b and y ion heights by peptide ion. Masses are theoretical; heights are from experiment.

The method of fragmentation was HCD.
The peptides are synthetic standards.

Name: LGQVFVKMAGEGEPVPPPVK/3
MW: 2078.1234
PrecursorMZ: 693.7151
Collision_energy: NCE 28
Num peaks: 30
147.1128 4 y(1)
171.1128 3 b(2)
269.1734 7 y(5)++
299.1714 23 b(3)
343.2340 3 y(3)
367.2340 24 y(7)++
398.2398 8 b(4)
440.2867 9 y(4)
537.3395 100 y(5)
545.3082 5 b(5)
609.3210 2 b(12)++
636.4079 4 y(6)
644.3766 6 b(6)
673.8423 2 b(13)++
718.3843 8 y(14)++
733.4607 46 y(7)
767.9185 7 y(15)++
841.4528 17 y(16)++
890.9869 10 y(17)++
903.5121 3 b(8)
919.5247 8 y(9)
974.5492 5 b(9)
983.5270 8 y(19)++
1031.5707 3 b(10)
1105.5887 6 y(11)
1160.6133 3 b(11)
1176.6259 4 y(12)
1217.6348 2 b(12)
1307.6664 3 y(13)
1346.6772 11 b(13)

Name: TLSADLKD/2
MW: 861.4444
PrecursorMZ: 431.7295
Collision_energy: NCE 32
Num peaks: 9
134.0448 3 y(1)
215.1390 41 b(2)
262.1397 70 y(2)
302.1711 3 b(3)
375.2238 39 y(3)
490.2508 14 y(4)
561.2878 12 y(5)
648.3199 100 y(6)
761.4039 6 y(7)

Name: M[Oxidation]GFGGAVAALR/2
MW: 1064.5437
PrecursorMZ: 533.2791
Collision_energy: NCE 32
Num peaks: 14
175.1190 7 y(1)
205.0641 30 b(2)
288.2030 3 y(2)
352.1326 30 b(3)
359.2401 6 y(3)
409.1540 2 b(4)
430.2773 20 y(4)
529.3456 17 y(5)
537.2126 1 b(6)
600.3828 10 y(6)
657.4042 25 y(7)
714.4257 100 y(8)
861.4941 24 y(9)
918.5156 17 y(10)

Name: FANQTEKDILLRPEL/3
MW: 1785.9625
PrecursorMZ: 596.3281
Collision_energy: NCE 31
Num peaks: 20
132.1019 50 y(1)
219.1128 38 b(2)
333.1557 8 b(3)
358.1973 18 y(3)
467.7169 21 b(8)++
514.2984 35 y(4)
548.8398 5 y(9)++
627.3824 100 y(5)
663.8850 17 y(11)++
727.9143 14 y(12)++
740.4665 83 y(6)
784.9358 87 y(13)++
820.4543 59 y(14)++
853.5505 21 y(7)
934.4265 19 b(8)
968.5775 25 y(8)
1047.5105 14 b(9)
1096.6725 9 y(9)
1225.7151 5 y(10)
1326.7627 8 y(11)